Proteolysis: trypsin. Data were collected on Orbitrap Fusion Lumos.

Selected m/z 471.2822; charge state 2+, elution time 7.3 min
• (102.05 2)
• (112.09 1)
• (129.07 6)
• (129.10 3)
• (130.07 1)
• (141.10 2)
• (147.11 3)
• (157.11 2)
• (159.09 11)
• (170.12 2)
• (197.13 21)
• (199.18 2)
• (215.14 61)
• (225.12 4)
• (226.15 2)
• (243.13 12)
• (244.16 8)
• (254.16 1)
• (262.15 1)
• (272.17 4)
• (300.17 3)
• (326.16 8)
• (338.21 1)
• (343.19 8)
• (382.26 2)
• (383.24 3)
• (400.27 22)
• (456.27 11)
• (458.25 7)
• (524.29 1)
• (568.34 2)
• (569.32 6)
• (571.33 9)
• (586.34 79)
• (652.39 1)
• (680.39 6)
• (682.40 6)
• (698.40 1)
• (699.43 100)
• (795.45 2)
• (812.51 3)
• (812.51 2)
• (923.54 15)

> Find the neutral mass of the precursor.
Mass (neutral) 940.550 Da, computed as (m/z − 1.00728) × 2.

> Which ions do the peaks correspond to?
147.11: y1 +K, 244.16: y2 +P, 400.27: y3 +R, 586.34: y4 +W, 699.43: y5 +L, 812.51: y6 +I, 243.13: b2 +EI, 698.40: b5 +LWR, 795.45: b6 +P, 129.10: y1-H2O, 226.15: y2-H2O, 382.26: y3-H2O, 383.24: y3-NH3, 568.34: y4-H2O, 569.32: y4-NH3, 682.40: y5-NH3, 225.12: b2-H2O, 338.21: b3-H2O, 524.29: b4-H2O, 680.39: b5-H2O, 102.05: a1, 215.14: a2, 254.16: int(RP), 272.17: int(LW-CO), 300.17: int(LW), 343.19: int(WR), 456.27: int(LWR), 112.09: Imm-R-NH3, 159.09: Imm-W

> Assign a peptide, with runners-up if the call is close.
EILWRPK
Est. probability: 0.99
Runners-up: none close